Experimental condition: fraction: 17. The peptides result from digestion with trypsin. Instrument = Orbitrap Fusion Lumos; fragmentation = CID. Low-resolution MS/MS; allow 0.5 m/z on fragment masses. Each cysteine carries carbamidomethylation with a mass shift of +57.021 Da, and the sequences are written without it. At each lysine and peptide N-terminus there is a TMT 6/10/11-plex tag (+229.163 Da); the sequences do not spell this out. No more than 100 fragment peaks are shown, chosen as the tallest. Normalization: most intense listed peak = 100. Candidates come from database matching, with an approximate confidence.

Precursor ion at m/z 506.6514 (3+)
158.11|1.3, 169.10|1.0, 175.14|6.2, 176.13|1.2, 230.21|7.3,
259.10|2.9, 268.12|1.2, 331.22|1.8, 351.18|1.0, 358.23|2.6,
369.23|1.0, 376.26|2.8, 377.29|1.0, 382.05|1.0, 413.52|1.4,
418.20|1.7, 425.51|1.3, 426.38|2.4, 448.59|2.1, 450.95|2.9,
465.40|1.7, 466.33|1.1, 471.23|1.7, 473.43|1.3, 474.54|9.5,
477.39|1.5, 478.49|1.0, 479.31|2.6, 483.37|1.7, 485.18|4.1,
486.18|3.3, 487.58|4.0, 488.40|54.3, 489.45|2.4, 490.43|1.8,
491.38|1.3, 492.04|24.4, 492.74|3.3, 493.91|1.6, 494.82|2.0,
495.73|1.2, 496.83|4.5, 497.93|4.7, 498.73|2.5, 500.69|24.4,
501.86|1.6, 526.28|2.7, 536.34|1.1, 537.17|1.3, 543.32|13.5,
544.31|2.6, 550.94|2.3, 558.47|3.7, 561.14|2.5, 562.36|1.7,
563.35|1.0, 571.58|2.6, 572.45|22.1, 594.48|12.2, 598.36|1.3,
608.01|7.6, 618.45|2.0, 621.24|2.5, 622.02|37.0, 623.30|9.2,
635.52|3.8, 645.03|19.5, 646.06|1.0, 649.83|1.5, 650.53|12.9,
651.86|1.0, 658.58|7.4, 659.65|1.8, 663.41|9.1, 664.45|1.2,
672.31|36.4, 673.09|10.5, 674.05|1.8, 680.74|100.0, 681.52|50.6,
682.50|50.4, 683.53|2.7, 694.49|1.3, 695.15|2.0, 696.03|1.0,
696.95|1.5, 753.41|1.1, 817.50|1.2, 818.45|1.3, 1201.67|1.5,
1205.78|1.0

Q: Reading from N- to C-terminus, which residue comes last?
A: Arginine (R)

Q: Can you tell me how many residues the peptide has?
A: A total of 10 residues.

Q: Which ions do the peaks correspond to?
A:
mz,ion
175.14,y1
543.32,y5
450.95,y6²⁺
550.94,y8²⁺
594.48,y9²⁺
618.45,b4
488.40,b5²⁺
572.45,b7²⁺
622.02,b8²⁺
672.31,b9²⁺
259.10,y2-NH3
358.23,y3-NH3
526.28,y5-NH3
479.31,b5-H2O²⁺
663.41,b9-H2O²⁺
500.69,prec-H2O³⁺
544.31,y5 isotope

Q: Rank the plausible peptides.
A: TSSLKPAVTR, probability 99%

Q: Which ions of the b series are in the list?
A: b4, b5, b7, b8 and b9.

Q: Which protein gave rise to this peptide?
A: Cotranscriptional regulator ARB2A (ARB2A, Q8WUF8), residues 397 to 406.